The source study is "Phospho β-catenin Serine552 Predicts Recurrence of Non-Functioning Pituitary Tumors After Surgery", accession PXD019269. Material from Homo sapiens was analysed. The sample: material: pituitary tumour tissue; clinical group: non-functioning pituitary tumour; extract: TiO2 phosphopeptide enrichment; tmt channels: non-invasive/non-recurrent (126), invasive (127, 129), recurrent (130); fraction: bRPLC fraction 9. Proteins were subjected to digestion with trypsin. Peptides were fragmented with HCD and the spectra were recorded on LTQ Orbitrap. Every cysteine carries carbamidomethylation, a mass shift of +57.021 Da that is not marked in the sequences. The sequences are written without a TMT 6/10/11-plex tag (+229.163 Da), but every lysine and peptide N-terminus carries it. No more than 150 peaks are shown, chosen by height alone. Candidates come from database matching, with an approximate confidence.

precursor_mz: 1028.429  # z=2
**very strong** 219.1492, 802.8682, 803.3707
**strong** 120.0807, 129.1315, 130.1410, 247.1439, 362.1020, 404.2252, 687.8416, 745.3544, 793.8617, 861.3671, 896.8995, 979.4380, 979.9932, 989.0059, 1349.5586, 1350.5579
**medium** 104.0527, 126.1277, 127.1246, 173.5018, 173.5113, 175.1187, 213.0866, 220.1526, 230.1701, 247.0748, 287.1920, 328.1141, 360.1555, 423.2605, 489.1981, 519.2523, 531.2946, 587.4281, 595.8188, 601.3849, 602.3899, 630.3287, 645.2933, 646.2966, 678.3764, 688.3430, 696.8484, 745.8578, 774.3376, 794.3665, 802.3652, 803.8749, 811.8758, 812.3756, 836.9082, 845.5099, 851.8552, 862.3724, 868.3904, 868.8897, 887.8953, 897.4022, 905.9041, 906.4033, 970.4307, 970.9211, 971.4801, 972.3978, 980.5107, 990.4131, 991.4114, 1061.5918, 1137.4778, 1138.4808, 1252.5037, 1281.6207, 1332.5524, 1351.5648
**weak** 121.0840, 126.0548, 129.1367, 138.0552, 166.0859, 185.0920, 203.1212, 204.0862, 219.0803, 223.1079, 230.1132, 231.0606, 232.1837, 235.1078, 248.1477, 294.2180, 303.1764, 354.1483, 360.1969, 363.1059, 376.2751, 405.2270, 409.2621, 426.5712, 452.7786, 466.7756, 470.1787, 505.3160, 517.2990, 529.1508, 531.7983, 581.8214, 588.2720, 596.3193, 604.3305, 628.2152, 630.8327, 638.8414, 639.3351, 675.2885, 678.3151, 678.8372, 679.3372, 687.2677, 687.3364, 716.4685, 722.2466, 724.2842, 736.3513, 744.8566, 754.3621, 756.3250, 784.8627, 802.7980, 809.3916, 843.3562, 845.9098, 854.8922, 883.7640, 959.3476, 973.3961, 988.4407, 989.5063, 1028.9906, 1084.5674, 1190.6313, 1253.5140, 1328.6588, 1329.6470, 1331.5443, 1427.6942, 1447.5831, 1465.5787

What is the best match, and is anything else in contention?
KEESEES(ph)DDDMGF - 99%

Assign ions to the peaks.
- 802.8682: b10-H3PO4 2+
- 803.3707: b10-H3PO4 2+ 13C
- 130.1410: tag reporter
- 979.4380: p-H3PO4 2+
- 120.0807: F immonium
- 687.8416: b8-H3PO4 2+
- 745.3544: b9-H3PO4 2+
- 362.1020: int DDM
- 896.8995: b12-H3PO4 2+
- 129.1315: tag reporter
- 868.3904: b11-H3PO4 2+
- 745.8578: b9-H3PO4 2+ 13C
- 126.1277: tag reporter
- 127.1246: tag reporter
- 230.1701: whole tag
- 595.8188: b6 2+
- 688.3430: b8-H3PO4 2+ 13C
- 897.4022: b12-H3PO4 2+ 13C
- 630.3287: b7-H3PO4 2+
- 851.8552: b10 2+
- 868.8897: b11-H3PO4 2+ 13C
- 104.0527: M immonium
- 845.5099: b3
- 803.8749: b10-H3PO4 2+ 13C2
- 587.4281: b1
- 1061.5918: b5
- 596.3193: b6 2+ 13C
- 121.0840: F immonium 13C
- 716.4685: b2
- 223.1079: y2
- 129.1367: tag reporter
- 354.1483: y3
- 630.8327: b7-H3PO4 2+ 13C
- 1190.6313: b6
- 166.0859: y1
- 363.1059: int DDM 13C

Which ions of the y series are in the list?
y1, y2 and y3.

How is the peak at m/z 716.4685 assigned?
m/z 716.4685 is assigned as b2, that is, the first 2 residues (KE), charge 1+.

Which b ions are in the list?
b1, b2, b3, b5, b6 and b10.

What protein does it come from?
Large ribosomal subunit protein P2 (RPLP2, P05387), residues 99 to 111 (shared; other genes: 1).